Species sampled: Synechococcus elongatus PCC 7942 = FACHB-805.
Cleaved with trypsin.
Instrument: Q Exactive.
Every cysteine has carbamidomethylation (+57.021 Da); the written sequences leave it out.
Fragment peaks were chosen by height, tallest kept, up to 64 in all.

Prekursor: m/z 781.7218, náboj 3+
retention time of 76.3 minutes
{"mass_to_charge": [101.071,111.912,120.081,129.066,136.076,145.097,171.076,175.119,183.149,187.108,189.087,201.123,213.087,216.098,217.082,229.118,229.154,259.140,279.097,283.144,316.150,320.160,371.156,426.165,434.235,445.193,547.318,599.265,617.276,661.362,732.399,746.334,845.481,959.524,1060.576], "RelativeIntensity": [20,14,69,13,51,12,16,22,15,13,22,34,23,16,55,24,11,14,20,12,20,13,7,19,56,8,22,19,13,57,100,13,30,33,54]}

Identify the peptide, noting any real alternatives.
{"TDVETAFYDLQTNLANIGTTR": "99%"}

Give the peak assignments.
732.399  y(7)
120.081  Imm-F
661.362  y(6)
434.235  y(4)
217.082  b(2)
1060.576  y(10)
136.076  Imm-Y
201.123  int(VE-CO)
959.524  y(9)
845.481  y(8)
229.118  int(VE)
175.119  y(1)
189.087  a(2)
547.318  y(5)
316.150  b(3)
101.071  Imm-Q
279.097  int(YD)
426.165  int(FYD)
599.265  b(6)-H2O
216.098  int(TN)
259.140  y(2)-NH3
617.276  b(6)
320.160  int(TAF)
746.334  b(7)-H2O
445.193  b(4)